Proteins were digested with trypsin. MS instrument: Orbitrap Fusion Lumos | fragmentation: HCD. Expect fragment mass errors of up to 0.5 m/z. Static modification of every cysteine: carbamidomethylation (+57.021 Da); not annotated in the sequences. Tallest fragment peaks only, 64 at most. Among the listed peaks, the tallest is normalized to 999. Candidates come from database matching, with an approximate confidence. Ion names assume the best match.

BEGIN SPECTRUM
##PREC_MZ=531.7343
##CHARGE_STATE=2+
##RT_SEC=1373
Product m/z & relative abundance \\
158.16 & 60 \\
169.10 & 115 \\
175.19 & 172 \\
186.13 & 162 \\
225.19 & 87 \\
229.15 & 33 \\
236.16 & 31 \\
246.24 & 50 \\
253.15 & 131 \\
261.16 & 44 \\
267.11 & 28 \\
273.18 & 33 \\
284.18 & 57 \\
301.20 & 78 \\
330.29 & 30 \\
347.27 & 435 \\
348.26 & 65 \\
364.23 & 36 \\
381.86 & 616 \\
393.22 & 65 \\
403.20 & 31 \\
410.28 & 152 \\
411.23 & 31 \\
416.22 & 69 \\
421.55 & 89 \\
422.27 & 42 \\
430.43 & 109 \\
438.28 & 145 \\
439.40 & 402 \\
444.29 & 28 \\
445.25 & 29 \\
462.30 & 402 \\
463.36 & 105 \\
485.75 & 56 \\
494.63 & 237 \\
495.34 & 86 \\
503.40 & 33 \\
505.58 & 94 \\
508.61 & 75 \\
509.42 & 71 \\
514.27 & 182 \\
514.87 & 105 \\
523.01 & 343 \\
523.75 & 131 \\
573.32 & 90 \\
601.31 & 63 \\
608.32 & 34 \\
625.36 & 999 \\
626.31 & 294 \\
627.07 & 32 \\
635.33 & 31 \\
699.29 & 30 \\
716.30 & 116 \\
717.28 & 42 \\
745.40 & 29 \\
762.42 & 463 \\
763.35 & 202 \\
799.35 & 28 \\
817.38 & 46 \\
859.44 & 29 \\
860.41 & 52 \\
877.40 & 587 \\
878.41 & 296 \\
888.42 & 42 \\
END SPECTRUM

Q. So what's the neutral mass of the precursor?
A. The expression (m/z − 1.00728) × 2 evaluates to 1061.454 Da.

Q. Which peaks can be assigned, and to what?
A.
625.36	y5
381.86	y6(2+)
877.40	y7
762.42	y6
347.27	y3
439.40	y7(2+)
462.30	y4
523.01	p-H2O(2+)
878.41	y7 isotope
626.31	y5 isotope
763.35	y6 isotope
175.19	y1
186.13	b2
410.28	a4
438.28	b4
716.30	b6
169.10	b2-NH3
430.43	y7-H2O(2+)
463.36	y4 isotope
573.32	a5
301.20	b3
601.31	b5
284.18	b3-NH3
246.24	y2
817.38	b7
888.42	b8
717.28	b6 isotope
608.32	y5-NH3
229.15	y2-NH3
273.18	a3
503.40	y8(2+)
330.29	y3-NH3
699.29	b6-NH3
445.25	y4-NH3
859.44	y7-H2O
745.40	y6-NH3
444.29	y4-H2O
799.35	b7-H2O

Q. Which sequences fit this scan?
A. GQDHYDTAR
Reliability: secure, 99%
Competing matches: -

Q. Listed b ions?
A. b2, b3, b4, b5, b6, b7 and b8.

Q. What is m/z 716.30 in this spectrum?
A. The peak at m/z 716.30 belongs to b6, i.e. the first 6 residues (GQDHYD), charge 1+.

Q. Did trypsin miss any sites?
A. Missed sites: 0.